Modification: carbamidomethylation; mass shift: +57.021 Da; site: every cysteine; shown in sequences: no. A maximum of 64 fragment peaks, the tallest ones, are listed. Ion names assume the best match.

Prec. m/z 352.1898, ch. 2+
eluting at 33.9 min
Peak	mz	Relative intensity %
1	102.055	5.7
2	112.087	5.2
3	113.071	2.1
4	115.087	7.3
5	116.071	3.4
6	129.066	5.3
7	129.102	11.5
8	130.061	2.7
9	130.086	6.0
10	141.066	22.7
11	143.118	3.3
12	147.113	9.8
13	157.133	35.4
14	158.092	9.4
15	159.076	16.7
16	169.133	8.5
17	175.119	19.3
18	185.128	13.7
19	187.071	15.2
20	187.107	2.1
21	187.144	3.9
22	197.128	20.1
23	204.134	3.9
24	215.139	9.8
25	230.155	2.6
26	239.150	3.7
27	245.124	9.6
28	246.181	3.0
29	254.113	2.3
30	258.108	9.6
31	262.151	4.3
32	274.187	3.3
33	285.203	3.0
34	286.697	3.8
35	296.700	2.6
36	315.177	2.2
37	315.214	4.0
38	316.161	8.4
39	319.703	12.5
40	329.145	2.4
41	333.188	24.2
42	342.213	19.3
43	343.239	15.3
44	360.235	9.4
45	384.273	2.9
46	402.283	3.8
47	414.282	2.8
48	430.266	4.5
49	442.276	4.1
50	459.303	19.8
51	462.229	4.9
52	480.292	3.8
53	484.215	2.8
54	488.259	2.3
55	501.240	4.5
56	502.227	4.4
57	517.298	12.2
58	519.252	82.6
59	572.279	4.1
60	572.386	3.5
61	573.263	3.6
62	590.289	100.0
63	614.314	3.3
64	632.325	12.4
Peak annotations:
102.055: immonium E
112.087: immonium R-NH3
129.066: internal AG
141.066: internal AS-H2O
157.133: a(2)
158.092: y(1)-NH3
159.076: internal AS
175.119: y(1)
185.128: b(2)
187.071: internal GE
245.124: y(2)-NH3
258.108: internal AGE
262.151: y(2)
315.177: y(3)-H2O
316.161: y(3)-NH3
329.145: internal AGEA
333.188: y(3)
462.229: y(4)
501.240: y(5)-H2O
502.227: y(5)-NH3
519.252: y(5)
572.279: y(6)-H2O
573.263: y(6)-NH3
590.289: y(6)
Candidate: IAGEASR
Certainty: very high
Formula: C28H50N10O11; Monoisotopic mass: 702.3661 Da; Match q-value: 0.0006; Neutral mass: 702.365 Da; Order taken from the database: none

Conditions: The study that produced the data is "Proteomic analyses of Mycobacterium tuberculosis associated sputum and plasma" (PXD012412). Organisms in this study: Mycobacterium tuberculosis and Homo sapiens. Experimental condition: extract: FASP tryptic digest. Cleaved with trypsin. Acquisition details: instrument Q Exactive, fragmentation HCD.